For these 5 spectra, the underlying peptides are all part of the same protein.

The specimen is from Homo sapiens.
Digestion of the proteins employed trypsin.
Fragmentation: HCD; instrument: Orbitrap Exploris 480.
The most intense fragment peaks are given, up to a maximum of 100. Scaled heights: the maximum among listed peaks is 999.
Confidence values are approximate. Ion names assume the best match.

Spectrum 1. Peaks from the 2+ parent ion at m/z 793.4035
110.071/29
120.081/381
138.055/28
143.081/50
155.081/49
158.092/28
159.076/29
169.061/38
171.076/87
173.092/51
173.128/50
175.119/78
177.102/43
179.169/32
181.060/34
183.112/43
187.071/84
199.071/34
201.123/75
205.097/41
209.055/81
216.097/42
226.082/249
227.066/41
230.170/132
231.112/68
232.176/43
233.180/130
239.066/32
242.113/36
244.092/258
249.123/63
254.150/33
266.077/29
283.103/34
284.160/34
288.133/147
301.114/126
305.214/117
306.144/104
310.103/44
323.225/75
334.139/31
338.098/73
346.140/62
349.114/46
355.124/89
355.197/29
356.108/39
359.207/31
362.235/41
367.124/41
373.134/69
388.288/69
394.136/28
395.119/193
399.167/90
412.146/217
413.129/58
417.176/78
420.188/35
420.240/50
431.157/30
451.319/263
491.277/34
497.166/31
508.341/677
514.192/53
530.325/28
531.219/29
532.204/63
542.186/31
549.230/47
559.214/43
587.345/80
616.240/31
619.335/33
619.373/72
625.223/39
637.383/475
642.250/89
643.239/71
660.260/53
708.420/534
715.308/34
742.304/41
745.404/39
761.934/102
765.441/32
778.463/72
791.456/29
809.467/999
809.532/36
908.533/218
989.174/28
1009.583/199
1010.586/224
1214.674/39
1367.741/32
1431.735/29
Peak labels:
- 120.081: Imm-F
- 155.081: int TA-H2O
- 159.076: int EG-CO
- 169.061: int EG-H2O
- 173.092: int TA
- 173.128: int TV-CO
- 177.102: int GF-CO
- 183.112: int TV-H2O
- 187.071: int EG
- 201.123: int TV
- 205.097: int GF
- 216.097: a2
- 226.082: b2-H2O
- 227.066: b2-NH3
- 231.112: int FT-H2O
- 244.092: b2
- 249.123: int FT
- 283.103: int NEG-H2O
- 288.133: int GFT-H2O
- 301.114: int NEG
- 305.214: intact tag
- 306.144: int GFT
- 334.139: int EGF
- 355.124: b3-H2O
- 356.108: b3-NH3
- 373.134: b3
- 412.146: b4-H2O
- 413.129: b4-NH3
- 451.319: y1
- 508.341: y2
- 559.214: b5-H2O
- 619.373: y3-H2O
- 637.383: y3
- 660.260: b6-H2O
- 708.420: y4
- 791.456: y5-H2O
- 809.467: y5
- 908.533: y6
- 1009.583: y7
- 1010.586: y7 isotope
Best hit: ENEGFTVTAEGK[TMTpro] [0.99]

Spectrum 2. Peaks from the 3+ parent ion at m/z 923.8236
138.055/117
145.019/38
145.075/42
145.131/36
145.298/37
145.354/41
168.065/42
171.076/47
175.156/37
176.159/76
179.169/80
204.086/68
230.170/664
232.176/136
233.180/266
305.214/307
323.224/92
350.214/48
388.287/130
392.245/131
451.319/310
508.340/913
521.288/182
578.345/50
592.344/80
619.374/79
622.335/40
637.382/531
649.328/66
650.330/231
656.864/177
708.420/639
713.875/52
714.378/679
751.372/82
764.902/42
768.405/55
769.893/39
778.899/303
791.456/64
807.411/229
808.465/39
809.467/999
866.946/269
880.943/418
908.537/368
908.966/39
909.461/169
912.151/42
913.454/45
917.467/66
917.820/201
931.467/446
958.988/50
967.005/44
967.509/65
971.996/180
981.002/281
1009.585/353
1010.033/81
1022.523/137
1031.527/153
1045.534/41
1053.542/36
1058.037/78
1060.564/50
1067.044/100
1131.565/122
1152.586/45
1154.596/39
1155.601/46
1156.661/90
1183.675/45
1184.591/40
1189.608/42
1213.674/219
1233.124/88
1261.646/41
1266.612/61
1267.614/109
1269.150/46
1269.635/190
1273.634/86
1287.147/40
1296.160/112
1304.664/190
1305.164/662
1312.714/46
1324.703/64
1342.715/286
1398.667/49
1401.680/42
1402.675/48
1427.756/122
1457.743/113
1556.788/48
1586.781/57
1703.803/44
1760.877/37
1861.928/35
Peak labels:
- 305.214: intact tag
- 392.245: b1
- 451.319: y1
- 508.340: y2
- 521.288: b2
- 592.344: b5²⁺
- 619.374: y3-H2O
- 622.335: a3
- 637.382: y3
- 650.330: b3
- 656.864: b6²⁺
- 708.420: y4
- 714.378: b7²⁺
- 751.372: b4
- 769.893: b8-H2O²⁺
- 778.899: b8²⁺
- 791.456: y5-H2O
- 807.411: b9²⁺
- 809.467: y5
- 880.943: b10²⁺
- 908.537: y6
- 917.820: precursor-H2O³⁺
- 931.467: b11²⁺
- 971.996: b12-H2O²⁺
- 981.002: b12²⁺
- 1009.585: y7
- 1022.523: b13-H2O²⁺
- 1031.527: b13²⁺
- 1058.037: b14-H2O²⁺
- 1060.564: y14²⁺
- 1067.044: b14²⁺
- 1131.565: b15²⁺
- 1156.661: y8
- 1183.675: b5
- 1189.608: y16²⁺
- 1213.674: y9
- 1312.714: b6
- 1324.703: y10-H2O
- 1342.715: y10
- 1427.756: b7
- 1457.743: y11
- 1556.788: b8
- 1586.781: y12
- 1760.877: b10
- 1861.928: b11
Best hit: [TMTpro]-SEETK[TMTpro]EN[Deamidated]EGFTVTAEGK[TMTpro] [0.99]

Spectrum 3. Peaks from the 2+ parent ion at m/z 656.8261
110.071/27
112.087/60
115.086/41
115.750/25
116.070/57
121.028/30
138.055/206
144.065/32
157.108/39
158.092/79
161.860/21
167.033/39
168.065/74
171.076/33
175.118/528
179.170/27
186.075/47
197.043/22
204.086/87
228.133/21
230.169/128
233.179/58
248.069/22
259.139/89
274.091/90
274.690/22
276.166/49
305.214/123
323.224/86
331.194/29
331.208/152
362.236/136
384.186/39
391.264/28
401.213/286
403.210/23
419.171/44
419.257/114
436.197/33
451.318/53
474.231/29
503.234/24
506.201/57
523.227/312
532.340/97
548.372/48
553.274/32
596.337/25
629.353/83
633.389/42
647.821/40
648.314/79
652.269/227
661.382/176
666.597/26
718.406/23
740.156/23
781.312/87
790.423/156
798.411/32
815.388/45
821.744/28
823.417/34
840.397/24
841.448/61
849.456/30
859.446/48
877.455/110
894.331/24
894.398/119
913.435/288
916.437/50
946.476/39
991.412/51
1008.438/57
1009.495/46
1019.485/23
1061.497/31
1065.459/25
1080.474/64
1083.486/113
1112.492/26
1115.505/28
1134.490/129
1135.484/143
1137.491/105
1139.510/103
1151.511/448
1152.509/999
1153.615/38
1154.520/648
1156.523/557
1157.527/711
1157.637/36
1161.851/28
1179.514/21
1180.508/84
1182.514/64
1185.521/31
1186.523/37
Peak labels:
- 112.087: Imm-R-NH3
- 157.108: y1-H2O
- 158.092: y1-NH3
- 175.118: y1
- 259.139: y2-NH3
- 276.166: y2
- 305.214: intact tag
- 391.264: a1
- 419.171: y3-NH3
- 419.257: b1
- 436.197: y3
- 506.201: y4-NH3
- 523.227: y4
- 532.340: b2
- 633.389: a3
- 647.821: precursor-H2O²⁺
- 648.314: precursor-NH3²⁺
- 652.269: y5
- 661.382: b3
- 781.312: y6
- 790.423: b4
- 849.456: a5
- 859.446: b5-H2O
- 877.455: b5
- 894.398: y7
- 1019.485: b6-H2O
Best hit: [TMTpro]-NLEESC[Carbamidomethyl]TR [0.99]

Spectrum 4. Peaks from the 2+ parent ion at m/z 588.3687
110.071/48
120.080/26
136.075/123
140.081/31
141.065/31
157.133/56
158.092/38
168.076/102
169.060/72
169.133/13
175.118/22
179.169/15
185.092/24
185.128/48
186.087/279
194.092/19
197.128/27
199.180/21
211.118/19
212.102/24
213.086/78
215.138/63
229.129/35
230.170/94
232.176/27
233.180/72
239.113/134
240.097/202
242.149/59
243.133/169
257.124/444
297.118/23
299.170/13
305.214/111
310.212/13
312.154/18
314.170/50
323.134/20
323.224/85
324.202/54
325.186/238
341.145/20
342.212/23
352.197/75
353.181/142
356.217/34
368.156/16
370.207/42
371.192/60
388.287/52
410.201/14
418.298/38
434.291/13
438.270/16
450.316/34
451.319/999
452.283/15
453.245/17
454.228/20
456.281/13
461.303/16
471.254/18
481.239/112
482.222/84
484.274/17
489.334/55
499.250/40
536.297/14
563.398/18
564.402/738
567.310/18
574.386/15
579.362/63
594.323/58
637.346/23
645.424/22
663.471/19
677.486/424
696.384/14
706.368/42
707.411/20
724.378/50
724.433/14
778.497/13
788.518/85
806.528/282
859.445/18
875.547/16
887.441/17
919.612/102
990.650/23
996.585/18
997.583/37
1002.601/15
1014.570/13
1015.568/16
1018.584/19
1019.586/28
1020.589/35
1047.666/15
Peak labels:
- 157.133: int AL-CO
- 158.092: a2
- 168.076: b2-H2O
- 169.060: b2-NH3
- 185.128: int AL
- 186.087: b2
- 215.138: int LE-CO
- 229.129: a3
- 239.113: b3-H2O
- 240.097: b3-NH3
- 242.149: int GAL
- 243.133: int LE
- 257.124: b3
- 305.214: intact tag
- 314.170: int ALE
- 342.212: a4
- 352.197: b4-H2O
- 353.181: b4-NH3
- 356.217: int LEL
- 370.207: b4
- 371.192: int GALE
- 434.291: y1-NH3
- 451.319: y1
- 471.254: a5
- 481.239: b5-H2O
- 482.222: b5-NH3
- 499.250: b5
- 564.402: y2
- 579.362: precursor-H2O²⁺
- 594.323: b6-H2O
- 677.486: y3
- 707.411: b7-H2O
- 788.518: y4-H2O
- 806.528: y4
- 919.612: y5
- 990.650: y6
- 1047.666: y7
Best hit: QGALELIK[TMTpro] [0.99]

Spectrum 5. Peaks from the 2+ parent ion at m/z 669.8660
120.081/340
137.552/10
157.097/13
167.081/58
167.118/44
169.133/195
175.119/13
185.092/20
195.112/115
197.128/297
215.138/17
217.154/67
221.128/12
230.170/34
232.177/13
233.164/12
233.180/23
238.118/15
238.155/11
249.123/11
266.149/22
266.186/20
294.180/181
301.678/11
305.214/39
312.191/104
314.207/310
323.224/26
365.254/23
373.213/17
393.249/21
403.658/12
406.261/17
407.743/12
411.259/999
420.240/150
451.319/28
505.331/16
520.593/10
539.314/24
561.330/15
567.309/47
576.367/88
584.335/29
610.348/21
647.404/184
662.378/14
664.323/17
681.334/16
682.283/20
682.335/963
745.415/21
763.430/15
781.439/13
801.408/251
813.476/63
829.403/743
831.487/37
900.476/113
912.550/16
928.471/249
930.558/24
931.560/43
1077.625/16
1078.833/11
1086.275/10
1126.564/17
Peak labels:
- 120.081: Imm-F
- 167.118: int PP-CO
- 169.133: int VP-CO
- 195.112: int PP
- 197.128: int VP
- 217.154: y2
- 294.180: int VPP
- 305.214: intact tag
- 314.207: y3
- 393.249: y4-H2O
- 411.259: y4
- 420.240: b1
- 539.314: a2
- 567.309: b2
- 664.323: b3-H2O
- 682.335: b3
- 801.408: a4
- 829.403: b4
- 900.476: a5
- 928.471: b5
Best hit: [TMTpro]-DFDFVPPVV [0.99]

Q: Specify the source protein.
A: Complement C3 (C3, P01024).